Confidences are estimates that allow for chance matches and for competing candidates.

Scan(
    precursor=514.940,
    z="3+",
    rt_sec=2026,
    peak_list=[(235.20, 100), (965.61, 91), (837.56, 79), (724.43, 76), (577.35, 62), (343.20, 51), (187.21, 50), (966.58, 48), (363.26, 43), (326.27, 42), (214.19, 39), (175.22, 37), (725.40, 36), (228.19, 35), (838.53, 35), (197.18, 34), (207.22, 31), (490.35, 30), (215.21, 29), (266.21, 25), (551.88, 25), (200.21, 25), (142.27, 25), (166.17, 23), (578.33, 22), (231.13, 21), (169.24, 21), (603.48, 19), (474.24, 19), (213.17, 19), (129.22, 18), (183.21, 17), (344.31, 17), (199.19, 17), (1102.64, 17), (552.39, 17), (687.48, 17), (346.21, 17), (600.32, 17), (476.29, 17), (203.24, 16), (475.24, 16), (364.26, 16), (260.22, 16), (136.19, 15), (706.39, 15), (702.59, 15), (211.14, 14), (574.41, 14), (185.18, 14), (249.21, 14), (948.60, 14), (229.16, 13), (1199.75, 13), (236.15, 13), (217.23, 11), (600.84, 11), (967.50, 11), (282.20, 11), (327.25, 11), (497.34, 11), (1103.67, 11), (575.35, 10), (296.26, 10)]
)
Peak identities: y1 (175.22); a2 (187.21); b2-H2O (197.18); y2-H2O (228.19); b3-H2O or y3-NH3 (326.27); y3 (343.20); y4 (490.35); y9 2+ (551.88); y5 (577.35); y10 2+ (600.32); b6 (706.39); y6 (724.43); y6 iso1 (725.40); y7 (837.56); y7 iso1 (838.53); b8-H2O or y8-NH3 (948.60); y8 (965.61); y9 (1102.64); y9 iso1 (1103.67); y10 (1199.75)
Interpretation: ITEPHQIFSFPAR
Match probability: 0.99
Chemical formula: C72H107N19O19 | Calculated mass: 1541.7991 Da | Matched intensity: 46% | Organism: Apis mellifera

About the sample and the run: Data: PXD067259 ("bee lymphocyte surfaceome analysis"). The sample material stems from Apis mellifera. Peptides were generated by digestion with trypsin. These are HCD spectra acquired on Orbitrap Exploris 240. Fragments were measured at unit resolution, so match them within 0.5 m/z.